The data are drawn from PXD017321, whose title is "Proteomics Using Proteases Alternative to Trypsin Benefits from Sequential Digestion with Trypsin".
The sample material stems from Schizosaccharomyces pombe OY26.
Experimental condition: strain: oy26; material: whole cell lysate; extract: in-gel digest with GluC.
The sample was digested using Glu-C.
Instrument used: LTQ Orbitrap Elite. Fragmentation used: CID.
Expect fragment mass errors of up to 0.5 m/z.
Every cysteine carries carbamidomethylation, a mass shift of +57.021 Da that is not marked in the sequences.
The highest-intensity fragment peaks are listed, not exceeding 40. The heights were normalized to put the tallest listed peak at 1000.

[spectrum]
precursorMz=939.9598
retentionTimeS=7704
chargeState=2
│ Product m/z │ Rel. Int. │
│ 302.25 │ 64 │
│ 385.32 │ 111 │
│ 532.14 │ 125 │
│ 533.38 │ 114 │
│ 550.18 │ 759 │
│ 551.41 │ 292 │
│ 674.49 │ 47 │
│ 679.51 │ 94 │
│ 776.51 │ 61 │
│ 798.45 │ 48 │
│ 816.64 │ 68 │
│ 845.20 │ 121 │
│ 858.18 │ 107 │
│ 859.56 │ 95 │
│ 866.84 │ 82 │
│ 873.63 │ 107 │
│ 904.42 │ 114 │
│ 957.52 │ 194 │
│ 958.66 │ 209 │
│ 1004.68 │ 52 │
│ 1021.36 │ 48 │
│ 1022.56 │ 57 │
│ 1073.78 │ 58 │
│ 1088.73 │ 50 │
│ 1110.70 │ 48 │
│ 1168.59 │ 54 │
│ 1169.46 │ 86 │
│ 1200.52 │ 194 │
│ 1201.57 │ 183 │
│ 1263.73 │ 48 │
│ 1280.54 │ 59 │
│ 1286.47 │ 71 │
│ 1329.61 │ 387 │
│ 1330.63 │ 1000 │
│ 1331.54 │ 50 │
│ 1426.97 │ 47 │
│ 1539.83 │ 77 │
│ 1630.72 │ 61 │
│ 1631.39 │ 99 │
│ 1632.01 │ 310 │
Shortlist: {"AIGVLQEFVDQEPGFTE": 0.90}
Formula: C85H127N19O29 | Error: +0.2 ppm | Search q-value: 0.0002 | Species: Schizosaccharomyces pombe | Observed mass: 1877.905 Da | Order taken from the database: A1-E7, D10-Q11, P13-F15, T16-E17
Interpreted peaks: 550.18 y5+ | 1021.36 y9+ | 1168.59 y10+ | 957.52 b9+ | 1200.52 b11+ | 1329.61 b12+ | 1630.72 b15+ | 532.14 y5-H2O+ | 1280.54 y11-NH3+ | 1201.57 b11+ 13C